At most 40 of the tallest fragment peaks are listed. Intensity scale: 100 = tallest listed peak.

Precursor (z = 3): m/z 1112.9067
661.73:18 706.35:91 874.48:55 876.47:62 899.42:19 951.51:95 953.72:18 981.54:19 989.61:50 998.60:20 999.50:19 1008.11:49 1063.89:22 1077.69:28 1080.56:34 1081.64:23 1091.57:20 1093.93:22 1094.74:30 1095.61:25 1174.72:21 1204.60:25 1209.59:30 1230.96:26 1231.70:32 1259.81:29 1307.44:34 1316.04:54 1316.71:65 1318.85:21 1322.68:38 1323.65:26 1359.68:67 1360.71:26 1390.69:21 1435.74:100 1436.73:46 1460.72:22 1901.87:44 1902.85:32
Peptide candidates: {"R(+6.02)EEFVQWVELLPDTQTPSWLGLPNNAER(+6.02)": "good"}
Modifications: a heavy SILAC label on R1 and a heavy SILAC label on R28 | Molecular formula: C138[13C]12H226N40O46 | Theoretical neutral mass: 3335.6977 Da | Error: +0.2 ppm | Cleavages seen: 11 of 27 | Source protein: Cytoplasmic dynein 1 heavy chain 1 (DYNC1H1, Q14204) | Protein positions: 4302-4329 | Species: Homo sapiens | Precursor neutral mass: 3335.698 Da | Order not shown by the fragments: R1-W7, P12-Q15, P17-W19, P23-R28
Identified fragments:
661.73 18 b10^2
706.35 91 y6
874.48 55 none
876.47 62 y8
899.42 19 none
951.51 95 y17^2
953.72 18 none
981.54 19 b7
989.61 50 y9 or b16^2
998.60 20 none
999.50 19 none
1008.11 49 y18^2
1063.89 22 none
1077.69 28 none
1080.56 34 b8
1081.64 23 none
1091.57 20 none
1093.93 22 none
1094.74 30 none
1095.61 25 none
1174.72 21 b19^2
1204.60 25 none
1209.59 30 b9
1230.96 26 b20^2
1231.70 32 none
1259.81 29 b21^2
1307.44 34 none
1316.04 54 b22^2
1316.71 65 none
1318.85 21 none
1322.68 38 b10
1323.65 26 b10 M+1
1359.68 67 y12
1360.71 26 y12 M+1
1390.69 21 none
1435.74 100 b11
1436.73 46 b11 M+1
1460.72 22 y13
1901.87 44 y17
1902.85 32 y17 M+1

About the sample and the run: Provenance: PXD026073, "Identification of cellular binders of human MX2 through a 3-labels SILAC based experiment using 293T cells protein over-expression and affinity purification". organism=Homo sapiens. Experimental condition: strain: 293T; material: cell lysate; extract: streptavidin affinity purification. The proteins had been digested by trypsin. Analysis was carried out on LTQ Orbitrap Velos. The fragment scans are low resolution (about ±0.5 m/z).